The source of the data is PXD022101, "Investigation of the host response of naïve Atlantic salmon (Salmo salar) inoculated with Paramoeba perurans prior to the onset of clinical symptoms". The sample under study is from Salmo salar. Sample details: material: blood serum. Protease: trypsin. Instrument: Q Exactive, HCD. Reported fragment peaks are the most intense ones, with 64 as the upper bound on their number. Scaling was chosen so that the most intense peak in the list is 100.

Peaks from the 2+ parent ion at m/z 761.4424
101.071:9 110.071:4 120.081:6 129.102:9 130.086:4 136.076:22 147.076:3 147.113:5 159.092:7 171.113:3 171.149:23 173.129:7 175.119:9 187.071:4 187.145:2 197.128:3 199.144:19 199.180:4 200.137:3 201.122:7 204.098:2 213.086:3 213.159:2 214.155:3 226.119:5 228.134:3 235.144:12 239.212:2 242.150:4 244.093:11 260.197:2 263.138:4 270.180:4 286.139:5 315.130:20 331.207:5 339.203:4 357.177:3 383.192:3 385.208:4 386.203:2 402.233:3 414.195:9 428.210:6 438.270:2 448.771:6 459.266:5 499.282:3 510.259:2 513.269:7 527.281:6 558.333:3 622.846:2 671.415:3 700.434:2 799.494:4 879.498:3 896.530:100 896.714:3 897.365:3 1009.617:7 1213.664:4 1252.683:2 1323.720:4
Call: VVADQIPQLVQGVR
Est. probability: 99%
Share of listed intensity explained: 67%
Bond coverage: 10 of 13
Protein match: Talin-1 isoform X1 (tln1, A0ABM3CSR7)
Observed mass: 1520.870 Da
Peak labels:
| m/z | ion |
|---|---|
| 896.530 | y8 |
| 171.149 | a2 |
| 315.130 | internal ADQ |
| 199.144 | b2 |
| 244.093 | internal DQ |
| 175.119 | y1 |
| 414.195 | internal VADQ |
| 101.071 | imm. Q |
| 513.269 | b5 |
| 1009.617 | y9 |
| 428.210 | internal ADQI |
| 448.771 | y8++ |
| 286.139 | internal VAD |
| 331.207 | y3 |
| 459.266 | y4 |
| 226.119 | internal PQ |
| 1323.720 | y12 |
| 270.180 | b3 |
| 339.203 | internal QIP |
| 187.071 | internal AD |
| 385.208 | b4 |
| 242.150 | internal QI |
| 558.333 | y5 |
| 171.113 | internal VA |
| 214.155 | internal QI-CO |
| 357.177 | internal DQI |
| 671.415 | y6 |
| 228.134 | internal VQ |
| 200.137 | internal VQ-CO |
| 879.498 | y8-NH3 |
| 438.270 | internal PQLV |
| 213.159 | internal LV |
| 1252.683 | y11 |